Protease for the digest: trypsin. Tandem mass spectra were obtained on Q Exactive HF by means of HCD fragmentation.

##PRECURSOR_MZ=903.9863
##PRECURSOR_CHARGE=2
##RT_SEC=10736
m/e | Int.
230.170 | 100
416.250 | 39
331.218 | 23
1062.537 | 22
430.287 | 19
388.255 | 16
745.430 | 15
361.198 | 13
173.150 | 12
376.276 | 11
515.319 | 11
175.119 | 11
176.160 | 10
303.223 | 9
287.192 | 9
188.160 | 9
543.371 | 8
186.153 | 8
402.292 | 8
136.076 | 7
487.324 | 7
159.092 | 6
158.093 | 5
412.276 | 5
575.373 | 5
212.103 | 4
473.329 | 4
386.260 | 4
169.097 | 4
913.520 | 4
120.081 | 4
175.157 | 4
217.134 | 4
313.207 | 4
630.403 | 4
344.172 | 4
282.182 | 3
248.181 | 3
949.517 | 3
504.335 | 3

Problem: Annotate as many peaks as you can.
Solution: 175.119 (y1); 361.198 (y2); 1062.537 (y8); 331.218 (b1); 430.287 (b2); 543.371 (b3); 630.403 (b4); 745.430 (b5); 913.520 (b7); 158.093 (y1-NH3); 344.172 (y2-NH3); 412.276 (b2-H2O); 303.223 (a1); 402.292 (a2); 282.182 (int(PAL)); 136.076 (Imm-Y); 159.092 (Imm-W); 230.170 (intact tag)

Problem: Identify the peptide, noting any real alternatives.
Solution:
  [+229.1629]-TVLSDPALYQEWR	0.99